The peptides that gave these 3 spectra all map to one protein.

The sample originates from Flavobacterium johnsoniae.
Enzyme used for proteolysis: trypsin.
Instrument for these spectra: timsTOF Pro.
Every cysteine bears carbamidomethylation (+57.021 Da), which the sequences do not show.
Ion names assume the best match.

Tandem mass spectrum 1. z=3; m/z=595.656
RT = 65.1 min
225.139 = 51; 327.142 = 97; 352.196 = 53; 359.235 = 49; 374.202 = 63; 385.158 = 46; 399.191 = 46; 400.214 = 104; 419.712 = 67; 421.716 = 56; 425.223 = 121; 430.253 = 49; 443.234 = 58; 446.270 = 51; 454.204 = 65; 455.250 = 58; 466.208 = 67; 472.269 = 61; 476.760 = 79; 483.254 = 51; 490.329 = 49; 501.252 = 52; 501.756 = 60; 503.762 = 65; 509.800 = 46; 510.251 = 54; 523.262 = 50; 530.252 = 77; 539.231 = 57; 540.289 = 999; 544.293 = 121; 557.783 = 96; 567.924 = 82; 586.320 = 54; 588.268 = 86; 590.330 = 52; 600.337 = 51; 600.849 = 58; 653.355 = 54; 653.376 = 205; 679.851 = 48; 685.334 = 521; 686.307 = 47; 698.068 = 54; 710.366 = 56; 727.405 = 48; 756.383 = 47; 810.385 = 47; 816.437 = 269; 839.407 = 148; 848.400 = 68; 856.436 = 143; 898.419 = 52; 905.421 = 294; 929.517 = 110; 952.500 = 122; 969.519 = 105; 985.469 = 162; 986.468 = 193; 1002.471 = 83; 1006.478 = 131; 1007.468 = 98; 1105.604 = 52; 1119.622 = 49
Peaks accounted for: y4 443.23; y5 540.29; y6 653.38; y7 816.44; y8 929.52; y10^2 586.32; b6 727.41; b7 856.44; b8 969.52; y4-H2O 425.22; y5-NH3 523.26; y7-NH3^2 400.21; b6-NH3 710.37; b7-NH3 839.41; b7-H2O^2 419.71; b8-NH3 952.50; b8-NH3^2 476.76; b9-H2O^2 557.78
Suggested sequence: QLDEKLEIYIPNGPR
Estimated confidence: secure
Close rivals: none found

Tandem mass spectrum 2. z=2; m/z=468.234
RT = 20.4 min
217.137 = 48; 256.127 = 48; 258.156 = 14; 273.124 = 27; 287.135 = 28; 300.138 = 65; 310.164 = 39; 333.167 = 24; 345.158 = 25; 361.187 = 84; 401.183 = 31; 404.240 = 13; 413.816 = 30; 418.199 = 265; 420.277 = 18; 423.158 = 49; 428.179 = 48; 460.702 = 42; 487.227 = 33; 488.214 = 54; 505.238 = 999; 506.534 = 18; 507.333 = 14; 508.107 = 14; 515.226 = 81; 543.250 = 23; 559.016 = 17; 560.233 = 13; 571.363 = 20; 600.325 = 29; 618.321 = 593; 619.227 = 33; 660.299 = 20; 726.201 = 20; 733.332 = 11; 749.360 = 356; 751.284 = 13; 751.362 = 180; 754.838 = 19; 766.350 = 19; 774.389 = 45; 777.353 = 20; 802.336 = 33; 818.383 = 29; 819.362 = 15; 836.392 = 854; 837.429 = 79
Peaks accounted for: y3 361.19; y4 418.20; y5 505.24; y6 618.32; y7 749.36; y8 836.39; y2-NH3 287.14; y4-NH3 401.18; y5-H2O 487.23; y5-NH3 488.21; y8-H2O 818.38; y8-NH3 819.36; b3-H2O 300.14
Suggested sequence: VSMLSGGER
Estimated confidence: secure
Close rivals: none found

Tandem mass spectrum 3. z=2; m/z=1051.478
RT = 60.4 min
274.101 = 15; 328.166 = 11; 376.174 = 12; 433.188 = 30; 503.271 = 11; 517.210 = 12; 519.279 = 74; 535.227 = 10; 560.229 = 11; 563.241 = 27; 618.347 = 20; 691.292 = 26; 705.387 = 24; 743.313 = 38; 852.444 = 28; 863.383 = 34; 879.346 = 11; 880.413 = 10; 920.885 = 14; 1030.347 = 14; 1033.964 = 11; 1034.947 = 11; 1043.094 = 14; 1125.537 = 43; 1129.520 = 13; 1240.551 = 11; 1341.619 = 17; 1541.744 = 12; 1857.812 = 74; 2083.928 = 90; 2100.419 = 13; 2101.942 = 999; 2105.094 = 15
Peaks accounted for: y5 519.28; y6 618.35; y7 705.39; y8 852.44; y11 1125.54; y12 1240.55; y13 1341.62; y18 1857.81; b3 376.17; b4 433.19; y18-NH3^2 920.89; b7-H2O 743.31; precursor 2101.94; int(SGE) 274.10
Suggested sequence: MIMGEQATDSGEFSVGDTVK
Estimated confidence: secure
Close rivals: none found

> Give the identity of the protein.
Energy-dependent translational throttle protein EttA (ettA, A0A1M5SNN9).

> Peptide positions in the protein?
QLDEKLEIYIPNGPR (313-327), MIMGEQATDSGEFSVGDTVK (377-396), VSMLSGGER (451-459).

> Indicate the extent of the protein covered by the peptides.
44 out of 563 residues (8%).